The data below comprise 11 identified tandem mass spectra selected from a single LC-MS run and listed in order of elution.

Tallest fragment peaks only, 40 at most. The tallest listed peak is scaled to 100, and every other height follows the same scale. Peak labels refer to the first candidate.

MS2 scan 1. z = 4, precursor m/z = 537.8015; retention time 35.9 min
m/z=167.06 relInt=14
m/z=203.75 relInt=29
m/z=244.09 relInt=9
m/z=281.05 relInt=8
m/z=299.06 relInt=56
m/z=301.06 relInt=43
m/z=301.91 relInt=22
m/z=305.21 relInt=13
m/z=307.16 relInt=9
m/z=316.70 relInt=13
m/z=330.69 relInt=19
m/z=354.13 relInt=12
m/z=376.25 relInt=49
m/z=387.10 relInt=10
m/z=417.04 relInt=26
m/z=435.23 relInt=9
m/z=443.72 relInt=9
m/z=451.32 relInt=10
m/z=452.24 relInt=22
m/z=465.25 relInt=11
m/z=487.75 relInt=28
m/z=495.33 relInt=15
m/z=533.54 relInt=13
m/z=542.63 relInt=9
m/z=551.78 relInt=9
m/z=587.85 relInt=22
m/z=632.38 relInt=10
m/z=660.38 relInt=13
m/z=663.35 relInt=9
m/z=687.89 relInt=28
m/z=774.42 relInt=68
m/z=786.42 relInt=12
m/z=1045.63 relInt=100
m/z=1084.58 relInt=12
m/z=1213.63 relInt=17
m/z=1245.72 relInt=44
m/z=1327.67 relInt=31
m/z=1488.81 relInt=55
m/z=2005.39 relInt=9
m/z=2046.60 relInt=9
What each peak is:
  451.32 y1
  587.85 y7²⁺
  1245.72 y8
  687.89 y9²⁺
  1488.81 y10
  542.63 y11³⁺
  376.25 b1
  660.38 b3
  330.69 b3²⁺
  774.42 b4
  452.24 b5²⁺
  487.75 b6²⁺
  551.78 b7²⁺
  443.72 b5-NH3²⁺
  495.33 a2
  632.38 a3
  533.54 precursor-NH3⁴⁺
  244.09 internal-NE
  305.21 tag ion
Call: (+304.21)-AFHNEAQVNPERK(+304.21)
Posterior probability: 99%
Runners-up: nothing close
Matched intensity: 49%
Bond coverage: 8 of 12
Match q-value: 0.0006
Stretches of unproven order: V8-R12

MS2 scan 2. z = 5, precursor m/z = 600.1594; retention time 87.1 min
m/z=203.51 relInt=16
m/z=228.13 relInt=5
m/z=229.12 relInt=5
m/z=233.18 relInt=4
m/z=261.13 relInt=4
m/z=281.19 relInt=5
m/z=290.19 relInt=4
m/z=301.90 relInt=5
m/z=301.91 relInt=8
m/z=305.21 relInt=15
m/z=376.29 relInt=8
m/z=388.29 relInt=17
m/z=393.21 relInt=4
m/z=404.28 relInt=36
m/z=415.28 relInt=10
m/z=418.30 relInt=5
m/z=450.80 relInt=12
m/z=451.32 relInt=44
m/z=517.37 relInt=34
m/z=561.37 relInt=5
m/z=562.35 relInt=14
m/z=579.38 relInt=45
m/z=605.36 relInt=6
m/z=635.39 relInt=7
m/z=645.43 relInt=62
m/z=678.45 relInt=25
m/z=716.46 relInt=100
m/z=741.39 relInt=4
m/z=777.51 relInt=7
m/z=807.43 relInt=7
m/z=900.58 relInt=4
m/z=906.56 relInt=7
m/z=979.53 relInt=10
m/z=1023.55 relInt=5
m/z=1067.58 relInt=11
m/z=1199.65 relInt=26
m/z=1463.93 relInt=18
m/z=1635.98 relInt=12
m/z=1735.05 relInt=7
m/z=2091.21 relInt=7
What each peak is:
  451.32 y1
  579.38 y2
  290.19 y2²⁺
  678.45 y3
  777.51 y4
  906.56 y5
  404.28 b1
  517.37 b2
  645.43 b3
  716.46 b4
  900.58 b6
  1463.93 b8
  1635.98 b10
  1735.05 b11
  2091.21 b14
  561.37 y2-H2O
  562.35 y2-NH3
  376.29 a1
  228.13 internal-NI
  229.12 internal-VE
  605.36 internal-K(+304.21)GD
  635.39 internal-AMK(+304.21)
  305.21 tag ion
Call: (+304.21)-VIQALAMK(+304.21)GDVENIEVVQK(+304.21)
Posterior probability: 99%
Runners-up: nothing close
Matched intensity: 76%
Bond coverage: 13 of 18
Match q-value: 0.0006
Stretches of unproven order: L5-A6, M7-K8, G9-D10, E12-I14

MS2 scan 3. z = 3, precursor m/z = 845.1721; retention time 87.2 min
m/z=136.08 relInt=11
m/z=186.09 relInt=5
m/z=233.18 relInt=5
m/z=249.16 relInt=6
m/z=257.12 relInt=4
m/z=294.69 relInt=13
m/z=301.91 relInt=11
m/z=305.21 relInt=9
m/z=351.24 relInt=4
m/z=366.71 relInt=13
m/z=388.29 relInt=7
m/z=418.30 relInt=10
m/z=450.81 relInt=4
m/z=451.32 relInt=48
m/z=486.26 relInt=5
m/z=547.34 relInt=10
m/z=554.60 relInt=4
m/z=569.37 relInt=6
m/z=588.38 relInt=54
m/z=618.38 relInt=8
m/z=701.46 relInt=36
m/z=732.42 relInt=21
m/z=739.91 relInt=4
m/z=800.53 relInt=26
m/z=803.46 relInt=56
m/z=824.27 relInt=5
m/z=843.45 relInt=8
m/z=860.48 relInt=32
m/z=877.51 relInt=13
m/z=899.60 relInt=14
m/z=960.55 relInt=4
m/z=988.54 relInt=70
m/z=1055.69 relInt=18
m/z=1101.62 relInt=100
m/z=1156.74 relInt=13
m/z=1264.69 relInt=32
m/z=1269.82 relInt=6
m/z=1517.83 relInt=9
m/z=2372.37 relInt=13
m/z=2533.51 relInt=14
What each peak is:
  451.32 y1
  588.38 y2
  294.69 y2²⁺
  701.46 y3
  351.24 y3²⁺
  800.53 y4
  899.60 y5
  1055.69 y7
  1156.74 y8
  1269.82 y9
  418.30 b1
  547.34 b2
  618.38 b3
  732.42 b4
  803.46 b5
  860.48 b6
  988.54 b7
  1101.62 b8
  1264.69 b9
  843.45 b6-NH3
  1517.83 b12-H2O
  960.55 a7
  2533.51 precursor
  186.09 internal-AN
  257.12 internal-ANA
  136.08 immonium Y
  305.21 tag ion
Call: (+304.21)-IEANAGQLYLTGVVVLHK(+304.21)
Posterior probability: 99%
Runners-up: nothing close
Matched intensity: 87%
Bond coverage: 16 of 17
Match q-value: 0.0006
Stretches of unproven order: G12-V13

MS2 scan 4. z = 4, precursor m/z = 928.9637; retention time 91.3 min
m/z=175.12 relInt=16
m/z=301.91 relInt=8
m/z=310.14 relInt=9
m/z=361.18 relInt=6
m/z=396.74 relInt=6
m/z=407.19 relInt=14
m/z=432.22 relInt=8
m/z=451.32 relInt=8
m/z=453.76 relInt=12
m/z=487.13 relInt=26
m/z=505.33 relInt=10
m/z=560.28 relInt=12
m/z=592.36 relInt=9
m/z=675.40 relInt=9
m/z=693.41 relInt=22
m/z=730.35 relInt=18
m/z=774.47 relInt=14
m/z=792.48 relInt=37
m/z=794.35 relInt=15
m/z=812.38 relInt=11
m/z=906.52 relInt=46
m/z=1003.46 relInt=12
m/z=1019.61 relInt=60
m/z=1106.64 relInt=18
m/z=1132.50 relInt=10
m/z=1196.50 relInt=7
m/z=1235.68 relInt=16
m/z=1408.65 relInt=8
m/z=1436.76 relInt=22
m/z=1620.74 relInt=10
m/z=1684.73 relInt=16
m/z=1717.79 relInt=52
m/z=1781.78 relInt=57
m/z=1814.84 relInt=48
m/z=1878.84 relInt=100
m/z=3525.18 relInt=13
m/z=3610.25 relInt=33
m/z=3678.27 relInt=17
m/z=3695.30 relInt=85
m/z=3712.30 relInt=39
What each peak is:
  175.12 y1
  361.18 y3
  432.22 y4
  560.28 y6
  794.35 y8
  1196.50 y11
  1684.73 y15
  1781.78 y16
  1878.84 y17
  505.33 b2
  592.36 b3
  693.41 b4
  792.48 b5
  906.52 b6
  1019.61 b7
  1106.64 b8
  1235.68 b9
  1436.76 b11
  730.35 y8-CH4SO
  1003.46 y10-CH4SO
  1132.50 y11-CH4SO
  1408.65 y13-CH4SO
  1620.74 y15-CH4SO
  1717.79 y16-CH4SO
  1814.84 y17-CH4SO
  675.40 b4-H2O
  774.47 b5-H2O
  310.14 internal-PPD
  407.19 internal-PPPD
Call: (+304.21)-SISTVNLSENSSVVIPPPDYLEC(+57.02)LSM(+15.99)GAAADR
Posterior probability: 99%
Runners-up: nothing close
Matched intensity: 72%
Bond coverage: 18 of 31
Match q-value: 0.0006
Stretches of unproven order: S1-I2, N10-S11, S12-I15, P18-L21, E22-L24, S25-M26, G27-A28, A30-D31

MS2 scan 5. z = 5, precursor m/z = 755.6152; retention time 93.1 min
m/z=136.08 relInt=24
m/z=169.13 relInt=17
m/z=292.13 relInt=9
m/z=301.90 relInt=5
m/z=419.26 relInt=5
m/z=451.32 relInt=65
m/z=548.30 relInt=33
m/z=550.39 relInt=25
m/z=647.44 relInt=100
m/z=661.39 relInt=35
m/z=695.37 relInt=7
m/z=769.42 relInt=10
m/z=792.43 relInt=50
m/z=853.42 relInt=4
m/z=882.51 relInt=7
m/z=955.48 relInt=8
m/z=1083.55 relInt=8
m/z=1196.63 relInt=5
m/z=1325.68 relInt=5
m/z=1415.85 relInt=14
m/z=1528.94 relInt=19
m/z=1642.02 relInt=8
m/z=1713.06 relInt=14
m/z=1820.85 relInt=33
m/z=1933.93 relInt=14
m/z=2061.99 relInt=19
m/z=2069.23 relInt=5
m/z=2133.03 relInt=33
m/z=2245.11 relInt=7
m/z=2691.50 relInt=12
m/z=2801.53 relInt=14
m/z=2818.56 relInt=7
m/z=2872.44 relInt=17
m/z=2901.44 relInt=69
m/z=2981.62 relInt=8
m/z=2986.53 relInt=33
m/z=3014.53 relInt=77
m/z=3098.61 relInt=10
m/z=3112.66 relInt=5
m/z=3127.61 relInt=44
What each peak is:
  451.32 y1
  550.39 y2
  647.44 y3
  1415.85 y9
  1528.94 y10
  1642.02 y11
  1713.06 y12
  2069.23 y15
  2691.50 y20
  419.26 b1
  548.30 b2
  661.39 b3
  792.43 b4
  955.48 b5
  1083.55 b6
  1196.63 b7
  1325.68 b8
  853.42 b11²⁺
  1820.85 b12
  1933.93 b13
  2061.99 b14
  2133.03 b15
  2901.44 b21
  3014.53 b22
  3127.61 b23
  2801.53 y21-H2O
  2986.53 a22
  292.13 internal-YQ
  136.08 immonium Y
Call: (+304.21)-NELMYQLEQDHDLQAILQERELLPVK(+304.21)
Posterior probability: 99%
Runners-up: nothing close
Matched intensity: 89%
Bond coverage: 20 of 25
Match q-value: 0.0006
Stretches of unproven order: Q9-H11, Q18-E21

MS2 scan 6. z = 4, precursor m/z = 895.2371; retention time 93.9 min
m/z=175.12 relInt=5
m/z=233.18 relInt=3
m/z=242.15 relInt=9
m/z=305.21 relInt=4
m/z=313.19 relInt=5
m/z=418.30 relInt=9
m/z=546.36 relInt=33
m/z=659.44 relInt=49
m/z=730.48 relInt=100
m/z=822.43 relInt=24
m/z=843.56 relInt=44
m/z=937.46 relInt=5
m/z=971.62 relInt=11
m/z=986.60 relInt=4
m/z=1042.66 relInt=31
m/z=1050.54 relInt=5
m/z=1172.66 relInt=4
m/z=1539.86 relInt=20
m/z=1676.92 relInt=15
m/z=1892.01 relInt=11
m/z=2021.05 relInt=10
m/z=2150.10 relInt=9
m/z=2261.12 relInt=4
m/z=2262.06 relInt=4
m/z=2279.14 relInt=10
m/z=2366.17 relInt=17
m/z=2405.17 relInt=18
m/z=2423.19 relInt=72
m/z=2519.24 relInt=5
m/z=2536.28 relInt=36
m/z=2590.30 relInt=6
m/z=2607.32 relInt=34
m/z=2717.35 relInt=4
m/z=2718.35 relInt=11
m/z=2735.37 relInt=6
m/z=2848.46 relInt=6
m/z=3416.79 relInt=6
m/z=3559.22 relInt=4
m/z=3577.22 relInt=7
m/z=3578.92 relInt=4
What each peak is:
  175.12 y1
  822.43 y6
  937.46 y7
  1050.54 y8
  1539.86 y10
  1676.92 y11
  1892.01 y13
  2021.05 y14
  2150.10 y15
  2279.14 y16
  2366.17 y17
  2423.19 y18
  2536.28 y19
  2607.32 y20
  2735.37 y21
  2848.46 y22
  418.30 b1
  546.36 b2
  659.44 b3
  730.48 b4
  843.56 b5
  971.62 b6
  1042.66 b7
  2261.12 y16-H2O
  2405.17 y18-H2O
  2519.24 y19-NH3
  2590.30 y20-NH3
  2717.35 y21-H2O
  2718.35 y21-NH3
  242.15 internal-QL
  313.19 internal-QLA
  305.21 tag ion
Call: (+304.21)-LQLALQALGSEEETNHGK(+304.21)LDFNWVTR
Posterior probability: 99%
Runners-up: nothing close
Matched intensity: 95%
Bond coverage: 19 of 25
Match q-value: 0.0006
Stretches of unproven order: T14-N15, G17-K18, F21-T25

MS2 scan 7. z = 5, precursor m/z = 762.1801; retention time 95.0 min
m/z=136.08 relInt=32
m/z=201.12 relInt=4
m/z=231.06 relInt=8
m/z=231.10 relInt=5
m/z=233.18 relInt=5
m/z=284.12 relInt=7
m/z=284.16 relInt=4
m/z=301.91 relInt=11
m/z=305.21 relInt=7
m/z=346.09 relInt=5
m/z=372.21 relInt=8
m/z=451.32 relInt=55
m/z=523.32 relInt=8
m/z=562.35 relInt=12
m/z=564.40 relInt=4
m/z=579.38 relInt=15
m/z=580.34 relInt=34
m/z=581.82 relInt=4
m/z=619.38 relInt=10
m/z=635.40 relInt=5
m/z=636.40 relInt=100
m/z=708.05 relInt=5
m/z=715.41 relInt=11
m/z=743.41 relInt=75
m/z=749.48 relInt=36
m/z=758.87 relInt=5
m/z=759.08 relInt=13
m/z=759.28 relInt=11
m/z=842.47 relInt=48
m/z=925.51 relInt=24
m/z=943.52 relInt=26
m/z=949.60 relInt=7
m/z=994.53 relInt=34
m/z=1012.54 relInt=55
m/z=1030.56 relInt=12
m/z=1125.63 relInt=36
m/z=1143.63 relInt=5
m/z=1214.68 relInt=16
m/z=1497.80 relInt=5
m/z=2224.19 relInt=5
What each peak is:
  451.32 y1
  579.38 y2
  636.40 y3
  749.48 y4
  949.60 y6
  523.32 b2
  580.34 b3
  743.41 b4
  842.47 b5
  943.52 b6
  1030.56 b7
  1143.63 b8
  1214.68 b9
  562.35 y2-NH3
  619.38 y3-NH3
  925.51 b6-H2O
  1012.54 b7-H2O
  1125.63 b8-H2O
  1497.80 b12-H2O
  715.41 a4
  201.12 internal-VT
  231.06 internal-DD
  231.10 internal-TE
  346.09 internal-DDD
  136.08 immonium Y
  305.21 tag ion
Call: (+304.21)-FAGYVTSIAATELEDDDDDYSSSTSLLGQK(+304.21)
Posterior probability: 90%
Runners-up: nothing close
Matched intensity: 84%
Bond coverage: 13 of 29
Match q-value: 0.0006
Stretches of unproven order: F1-A2, A10-T24, S25-L26

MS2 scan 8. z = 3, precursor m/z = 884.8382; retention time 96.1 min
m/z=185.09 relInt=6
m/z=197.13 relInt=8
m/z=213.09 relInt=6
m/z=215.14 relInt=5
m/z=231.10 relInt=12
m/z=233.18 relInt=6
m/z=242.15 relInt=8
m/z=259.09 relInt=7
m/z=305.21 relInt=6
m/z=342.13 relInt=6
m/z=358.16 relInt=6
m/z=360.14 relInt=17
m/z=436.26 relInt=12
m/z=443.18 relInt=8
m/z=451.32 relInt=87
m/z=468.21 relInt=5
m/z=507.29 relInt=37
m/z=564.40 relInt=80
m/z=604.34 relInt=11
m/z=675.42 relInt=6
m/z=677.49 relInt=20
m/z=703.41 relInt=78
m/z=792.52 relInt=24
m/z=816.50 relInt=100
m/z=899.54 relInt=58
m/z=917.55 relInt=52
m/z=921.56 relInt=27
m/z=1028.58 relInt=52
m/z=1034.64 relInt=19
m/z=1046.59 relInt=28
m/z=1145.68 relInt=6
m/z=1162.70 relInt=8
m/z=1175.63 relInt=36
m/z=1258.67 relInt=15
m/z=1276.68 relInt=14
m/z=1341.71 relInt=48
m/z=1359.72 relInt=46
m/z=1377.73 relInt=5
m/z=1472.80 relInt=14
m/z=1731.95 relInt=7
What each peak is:
  451.32 y1
  564.40 y2
  677.49 y3
  792.52 y4
  921.56 y5
  1034.64 y6
  1162.70 y7
  436.26 b1
  507.29 b2
  604.34 b3
  703.41 b4
  816.50 b5
  917.55 b6
  1046.59 b7
  1175.63 b8
  1276.68 b9
  1377.73 b10
  1731.95 b13
  1145.68 y7-NH3
  899.54 b6-H2O
  1028.58 b7-H2O
  1258.67 b9-H2O
  1359.72 b10-H2O
  1472.80 b11-H2O
  675.42 a4
  197.13 internal-PV
  213.09 internal-TE-H2O
  215.14 internal-IT
  231.10 internal-TE
  242.15 internal-LQ
  259.09 internal-EE
  342.13 internal-TEE-H2O
  358.16 internal-LED
  360.14 internal-TEE
  305.21 tag ion
Call: (+304.21)-MAPVITEETTLQLEDIIK(+304.21)
Posterior probability: 99%
Runners-up: nothing close
Matched intensity: 93%
Bond coverage: 17 of 17
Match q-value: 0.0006
Stretches of unproven order: none

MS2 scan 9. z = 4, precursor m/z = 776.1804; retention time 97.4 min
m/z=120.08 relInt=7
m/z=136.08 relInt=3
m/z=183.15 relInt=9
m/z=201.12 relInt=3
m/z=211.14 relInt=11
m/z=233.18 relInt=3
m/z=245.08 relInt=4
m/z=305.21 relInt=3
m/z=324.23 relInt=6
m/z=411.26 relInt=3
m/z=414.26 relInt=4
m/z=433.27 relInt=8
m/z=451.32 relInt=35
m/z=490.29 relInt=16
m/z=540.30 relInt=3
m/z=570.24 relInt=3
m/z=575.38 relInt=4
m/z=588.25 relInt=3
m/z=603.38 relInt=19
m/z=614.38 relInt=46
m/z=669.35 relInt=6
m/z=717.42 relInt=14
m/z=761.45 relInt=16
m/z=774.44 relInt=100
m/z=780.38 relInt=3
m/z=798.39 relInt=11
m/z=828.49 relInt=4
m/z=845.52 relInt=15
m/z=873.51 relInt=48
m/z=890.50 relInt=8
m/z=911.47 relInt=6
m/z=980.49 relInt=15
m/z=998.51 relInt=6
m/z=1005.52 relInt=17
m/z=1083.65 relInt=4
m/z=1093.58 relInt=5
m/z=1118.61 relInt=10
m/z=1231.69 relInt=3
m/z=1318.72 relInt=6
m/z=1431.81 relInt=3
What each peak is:
  451.32 y1
  614.38 y2
  761.45 y3
  890.50 y4
  1005.52 y5
  1118.61 y6
  1231.69 y7
  1318.72 y8
  1431.81 y9
  433.27 b1
  490.29 b2
  603.38 b3
  717.42 b4
  774.44 b5
  873.51 b6
  1083.65 b8
  575.38 a3
  845.52 a6
  183.15 internal-PI-CO
  201.12 internal-LS
  211.14 internal-PI
  245.08 internal-DE
  324.23 internal-PIL
  411.26 internal-PILS
  540.30 internal-PILSE
  669.35 internal-PILSEE
  120.08 immonium F
  136.08 immonium Y
  305.21 tag ion
Call: (+304.21)-QGLNGVPILSEEELSLLDEFYK(+304.21)
Posterior probability: 99%
Runners-up: nothing close
Matched intensity: 87%
Bond coverage: 16 of 21
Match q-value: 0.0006
Stretches of unproven order: P7-I8, L9-E13

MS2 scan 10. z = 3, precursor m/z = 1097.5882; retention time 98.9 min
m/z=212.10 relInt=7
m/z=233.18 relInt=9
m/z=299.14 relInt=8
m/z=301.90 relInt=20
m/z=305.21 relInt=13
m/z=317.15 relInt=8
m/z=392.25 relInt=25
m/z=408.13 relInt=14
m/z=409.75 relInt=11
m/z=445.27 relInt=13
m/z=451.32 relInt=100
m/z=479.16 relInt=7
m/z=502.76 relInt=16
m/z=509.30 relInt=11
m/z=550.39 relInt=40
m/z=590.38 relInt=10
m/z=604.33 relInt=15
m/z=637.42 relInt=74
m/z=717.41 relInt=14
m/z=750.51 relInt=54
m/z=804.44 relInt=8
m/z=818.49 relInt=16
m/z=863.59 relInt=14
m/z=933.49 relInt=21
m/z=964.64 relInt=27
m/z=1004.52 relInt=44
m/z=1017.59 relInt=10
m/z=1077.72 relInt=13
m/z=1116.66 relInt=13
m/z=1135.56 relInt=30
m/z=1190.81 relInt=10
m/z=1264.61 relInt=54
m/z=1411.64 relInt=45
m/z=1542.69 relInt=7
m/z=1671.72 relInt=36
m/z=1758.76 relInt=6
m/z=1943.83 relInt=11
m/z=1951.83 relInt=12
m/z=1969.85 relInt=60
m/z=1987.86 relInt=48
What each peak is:
  451.32 y1
  550.39 y2
  637.42 y3
  750.51 y4
  863.59 y5
  964.64 y6
  1077.72 y7
  1190.81 y8
  392.25 b1
  604.33 b3
  717.41 b4
  804.44 b5
  933.49 b6
  1004.52 b7
  1135.56 b8
  1264.61 b9
  1411.64 b10
  1542.69 b11
  1671.72 b12
  1758.76 b13
  1987.86 b15
  1969.85 b15-H2O
  299.14 internal-SQT-H2O
  317.15 internal-SQT
  408.13 internal-MEM(+15.99)
  479.16 internal-AMEM(+15.99)
  305.21 tag ion
Call: (+304.21)-SPDLSEAMEM(+15.99)MESQTLLLTLLSVK(+304.21)
Posterior probability: 95%
Runners-up: nothing close
Matched intensity: 83%
Bond coverage: 21 of 23
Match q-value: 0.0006
Stretches of unproven order: P2-D3, Q14-T15

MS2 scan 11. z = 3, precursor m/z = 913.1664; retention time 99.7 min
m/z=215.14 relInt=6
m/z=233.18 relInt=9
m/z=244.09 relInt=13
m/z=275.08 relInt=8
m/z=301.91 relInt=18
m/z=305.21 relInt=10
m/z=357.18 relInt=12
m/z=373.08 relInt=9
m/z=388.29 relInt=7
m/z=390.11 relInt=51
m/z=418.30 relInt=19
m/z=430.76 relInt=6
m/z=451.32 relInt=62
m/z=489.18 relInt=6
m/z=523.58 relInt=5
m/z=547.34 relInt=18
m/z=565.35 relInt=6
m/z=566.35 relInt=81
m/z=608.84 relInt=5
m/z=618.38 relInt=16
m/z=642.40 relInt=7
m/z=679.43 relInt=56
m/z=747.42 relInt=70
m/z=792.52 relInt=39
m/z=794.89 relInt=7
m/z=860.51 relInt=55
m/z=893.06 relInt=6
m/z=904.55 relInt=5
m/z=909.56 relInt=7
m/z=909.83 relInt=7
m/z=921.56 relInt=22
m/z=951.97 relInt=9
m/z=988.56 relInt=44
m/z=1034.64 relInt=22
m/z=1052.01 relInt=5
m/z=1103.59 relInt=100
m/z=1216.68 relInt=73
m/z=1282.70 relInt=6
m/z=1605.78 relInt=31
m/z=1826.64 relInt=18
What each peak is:
  451.32 y1
  566.35 y2
  679.43 y3
  792.52 y4
  418.30 b1
  547.34 b2
  618.38 b3
  747.42 b4
  860.51 b5
  988.56 b6
  1103.59 b7
  1216.68 b8
  1605.78 b11
  244.09 internal-QD
  275.08 internal-C(+57.02)N
  357.18 internal-LQD
  390.11 internal-C(+57.02)ND
  489.18 internal-C(+57.02)NDV
  305.21 tag ion
Call: (+304.21)-IEAELQDIC(+57.02)NDVLQLLDK(+304.21)
Posterior probability: 99%
Runners-up: nothing close
Matched intensity: 80%
Bond coverage: 13 of 17
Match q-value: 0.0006
Stretches of unproven order: C9-D11, V12-Q14

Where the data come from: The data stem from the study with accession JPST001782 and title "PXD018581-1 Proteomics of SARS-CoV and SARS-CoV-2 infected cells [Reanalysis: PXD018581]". Samples were multiplexed with TMT labelling, so each run holds several conditions. Conditions of this sample: organism: Homo sapiens; strain: H1299; material: cells. Digest: trypsin. These spectra were measured on Q Exactive HF-X.